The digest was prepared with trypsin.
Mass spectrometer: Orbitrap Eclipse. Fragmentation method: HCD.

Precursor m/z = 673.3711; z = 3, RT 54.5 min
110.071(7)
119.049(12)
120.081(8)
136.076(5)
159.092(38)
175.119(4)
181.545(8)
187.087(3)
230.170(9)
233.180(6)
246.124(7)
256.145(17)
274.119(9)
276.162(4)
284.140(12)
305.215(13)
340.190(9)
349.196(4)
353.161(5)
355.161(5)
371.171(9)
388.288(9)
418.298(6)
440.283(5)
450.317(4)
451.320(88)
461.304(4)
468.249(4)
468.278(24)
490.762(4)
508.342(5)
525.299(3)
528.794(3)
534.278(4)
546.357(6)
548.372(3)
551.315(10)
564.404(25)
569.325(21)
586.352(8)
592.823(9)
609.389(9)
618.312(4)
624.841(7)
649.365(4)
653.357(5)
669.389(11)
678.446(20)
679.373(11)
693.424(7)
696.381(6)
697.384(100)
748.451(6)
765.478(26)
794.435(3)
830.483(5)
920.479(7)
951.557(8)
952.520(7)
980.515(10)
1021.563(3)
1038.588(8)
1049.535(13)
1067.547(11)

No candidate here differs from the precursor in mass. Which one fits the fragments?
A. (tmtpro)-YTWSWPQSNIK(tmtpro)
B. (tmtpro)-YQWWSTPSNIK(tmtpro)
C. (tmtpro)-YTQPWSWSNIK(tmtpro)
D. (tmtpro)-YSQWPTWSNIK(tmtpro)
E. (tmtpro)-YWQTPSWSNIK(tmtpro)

Which one? C, (tmtpro)-YTQPWSWSNIK(tmtpro).

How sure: 99%
Annotation: imm. Y = 136.08, imm. W = 159.09, int WS-CO = 246.12, int PW-CO = 256.15, int WS = 274.12, int PW = 284.14, tag ion = 305.22, int PWS-H2O = 353.16, int PWS = 371.17, a(1) = 440.28, y(1) = 451.32, b(1) = 468.28, b(2)-H2O = 551.32, y(2) = 564.40, b(2) = 569.33, a(3) = 669.39, y(3) = 678.45, b(3)-H2O = 679.37, b(3) = 697.38, y(4)-NH3 = 748.45, y(4) = 765.48, b(4) = 794.44, y(5) = 951.56, a(5) = 952.52, b(5) = 980.52, y(6)-NH3 = 1021.56, y(6) = 1038.59, b(6)-H2O = 1049.54, b(6) = 1067.55